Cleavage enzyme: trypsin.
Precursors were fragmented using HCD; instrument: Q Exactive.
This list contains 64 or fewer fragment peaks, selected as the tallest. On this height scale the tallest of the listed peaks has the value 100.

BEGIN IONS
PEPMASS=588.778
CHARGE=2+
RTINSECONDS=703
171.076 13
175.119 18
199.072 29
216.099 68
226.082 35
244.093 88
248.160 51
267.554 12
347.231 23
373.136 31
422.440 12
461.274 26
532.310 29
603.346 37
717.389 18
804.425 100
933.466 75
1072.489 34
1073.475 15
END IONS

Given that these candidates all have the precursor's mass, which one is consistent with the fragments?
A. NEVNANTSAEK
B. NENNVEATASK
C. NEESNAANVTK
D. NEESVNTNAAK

C, sequence NEESNAANVTK. Totals of matched b and y ions: 2 for A, 2 for B, 10 for C and 5 for D.

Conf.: secure, 99%
Annotated peaks: 216.099 -> a2, 226.082 -> b2-H2O, 244.093 -> b2, 248.160 -> y2, 347.231 -> y3, 373.136 -> b3, 461.274 -> y4, 532.310 -> y5, 603.346 -> y6, 717.389 -> y7, 804.425 -> y8, 933.466 -> y9